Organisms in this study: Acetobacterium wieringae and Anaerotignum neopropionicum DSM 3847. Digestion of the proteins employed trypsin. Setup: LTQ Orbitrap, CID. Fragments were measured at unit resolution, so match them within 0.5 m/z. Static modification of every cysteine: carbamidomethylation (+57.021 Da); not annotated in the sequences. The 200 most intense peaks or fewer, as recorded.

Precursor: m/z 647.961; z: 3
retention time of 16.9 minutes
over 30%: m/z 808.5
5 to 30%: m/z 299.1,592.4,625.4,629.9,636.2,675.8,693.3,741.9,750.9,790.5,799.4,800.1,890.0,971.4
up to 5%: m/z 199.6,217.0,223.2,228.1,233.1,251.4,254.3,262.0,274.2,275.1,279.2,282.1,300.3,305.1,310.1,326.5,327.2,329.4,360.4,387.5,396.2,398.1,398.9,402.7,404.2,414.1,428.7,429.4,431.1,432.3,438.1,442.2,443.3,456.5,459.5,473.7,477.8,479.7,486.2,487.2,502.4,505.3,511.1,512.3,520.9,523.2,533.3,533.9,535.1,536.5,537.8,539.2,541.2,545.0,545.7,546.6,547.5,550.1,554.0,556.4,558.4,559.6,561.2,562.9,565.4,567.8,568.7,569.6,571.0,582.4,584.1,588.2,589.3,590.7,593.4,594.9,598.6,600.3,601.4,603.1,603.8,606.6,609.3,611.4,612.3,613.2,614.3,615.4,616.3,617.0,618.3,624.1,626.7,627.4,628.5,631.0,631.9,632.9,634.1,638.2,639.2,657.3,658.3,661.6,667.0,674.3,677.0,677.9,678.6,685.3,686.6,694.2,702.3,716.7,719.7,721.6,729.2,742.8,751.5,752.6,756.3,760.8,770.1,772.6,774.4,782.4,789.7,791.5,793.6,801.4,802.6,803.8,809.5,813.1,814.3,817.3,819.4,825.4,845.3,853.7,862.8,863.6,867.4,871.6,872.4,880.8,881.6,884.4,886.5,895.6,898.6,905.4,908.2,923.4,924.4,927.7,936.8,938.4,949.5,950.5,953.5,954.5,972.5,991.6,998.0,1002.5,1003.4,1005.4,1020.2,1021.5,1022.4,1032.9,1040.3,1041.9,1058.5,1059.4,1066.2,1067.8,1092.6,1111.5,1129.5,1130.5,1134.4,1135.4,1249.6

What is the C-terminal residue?
It is lysine (K).

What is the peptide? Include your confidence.
YYDENKASYDTSTVSAK, probability 99%

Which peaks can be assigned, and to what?
299.1: a2
327.2: b2
505.3: y5
592.4: y6
593.4: y6 13C
625.4: b10^2
675.8: b11^2
686.6: y13^2
693.3: y7
694.2: y7 13C
741.9: y14-H2O^2
750.9: y14^2
790.5: y8-H2O
791.5: y8-H2O 13C
799.4: y15-H2O^2
808.5: y15^2 or y8
880.8: y16-H2O^2
884.4: b7
971.4: b8 or y9

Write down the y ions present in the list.
y5, y6, y7, y13 and y14.